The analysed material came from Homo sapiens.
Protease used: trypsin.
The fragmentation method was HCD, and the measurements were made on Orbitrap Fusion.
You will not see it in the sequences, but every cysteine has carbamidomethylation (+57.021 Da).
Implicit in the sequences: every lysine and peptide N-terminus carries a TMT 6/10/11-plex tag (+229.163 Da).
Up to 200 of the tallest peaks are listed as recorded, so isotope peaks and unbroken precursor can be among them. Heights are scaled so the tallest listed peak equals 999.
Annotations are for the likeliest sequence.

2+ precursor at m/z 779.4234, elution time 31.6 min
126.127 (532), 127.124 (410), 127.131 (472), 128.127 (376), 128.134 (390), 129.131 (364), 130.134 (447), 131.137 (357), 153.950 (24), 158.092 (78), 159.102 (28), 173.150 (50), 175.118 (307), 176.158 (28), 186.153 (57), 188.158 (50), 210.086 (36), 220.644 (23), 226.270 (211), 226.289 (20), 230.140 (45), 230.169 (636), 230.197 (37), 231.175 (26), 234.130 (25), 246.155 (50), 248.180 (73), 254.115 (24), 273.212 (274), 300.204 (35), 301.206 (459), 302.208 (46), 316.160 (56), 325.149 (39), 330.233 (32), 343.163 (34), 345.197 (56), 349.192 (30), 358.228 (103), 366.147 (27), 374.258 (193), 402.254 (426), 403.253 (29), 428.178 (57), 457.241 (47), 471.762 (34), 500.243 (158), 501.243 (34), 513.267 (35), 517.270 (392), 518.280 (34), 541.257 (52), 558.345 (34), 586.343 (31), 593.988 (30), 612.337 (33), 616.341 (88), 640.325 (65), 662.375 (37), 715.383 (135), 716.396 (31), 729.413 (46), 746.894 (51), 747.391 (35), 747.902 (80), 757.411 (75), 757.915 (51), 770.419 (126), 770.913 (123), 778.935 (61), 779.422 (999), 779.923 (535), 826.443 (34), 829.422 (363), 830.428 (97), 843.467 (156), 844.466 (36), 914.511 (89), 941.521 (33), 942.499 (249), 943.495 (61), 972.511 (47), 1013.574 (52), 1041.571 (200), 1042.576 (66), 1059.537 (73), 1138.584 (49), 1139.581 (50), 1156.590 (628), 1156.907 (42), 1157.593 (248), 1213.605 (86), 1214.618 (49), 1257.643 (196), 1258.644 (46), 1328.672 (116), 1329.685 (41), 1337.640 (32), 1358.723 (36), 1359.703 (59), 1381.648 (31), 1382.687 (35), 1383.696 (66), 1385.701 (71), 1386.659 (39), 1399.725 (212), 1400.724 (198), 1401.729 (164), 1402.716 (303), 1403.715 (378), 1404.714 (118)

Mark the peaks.
175.118 y1 +R
246.155 y2 +A
517.270 y5 +PSS
616.341 y6 +V
729.413 y7 +L
843.467 y8 +N
972.511 y9 +E
1059.537 y10 +S
1156.590 y11 +P
1257.643 y12 +T
301.206 b1 +A
402.254 b2 +T
586.343 b4 +PS
715.383 b5 +E
829.422 b6 +N
942.499 b7 +L
1041.571 b8 +V
158.092 y1-NH3
316.160 y3-NH3
500.243 y5-NH3
826.443 y8-NH3
1138.584 y11-H2O
1139.581 y11-NH3
273.212 a1
374.258 a2
558.345 a4
914.511 a7
1013.574 a8
770.419 parent-H2O²⁺
779.422 parent²⁺
343.163 int(PSSA)
428.178 int(PSEN)
541.257 int(PSENL)
640.325 int(PSENLV)
230.169 tag ion
126.127 tag reporter
127.124 tag reporter
127.131 tag reporter
128.127 tag reporter
128.134 tag reporter
129.131 tag reporter
130.134 tag reporter
131.137 tag reporter
231.175 tag ion+i
302.208 b1+i
501.243 y5-NH3+i
779.923 parent²⁺+i
830.428 b6+i
844.466 y8+i
943.495 b7+i
1042.576 b8+i
1157.593 y11+i
1258.644 y12+i

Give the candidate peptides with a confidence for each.
#1 ATPSENLVPSSAR 0.99

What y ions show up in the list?
y1, y2, y5, y6, y7, y8, y9, y10, y11 and y12.

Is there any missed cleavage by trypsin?
None.

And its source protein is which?
Cleavage and polyadenylation specificity factor subunit 7 (CPSF7, Q8N684), residues 202 to 214.

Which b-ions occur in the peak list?
b1, b2, b4, b5, b6, b7 and b8.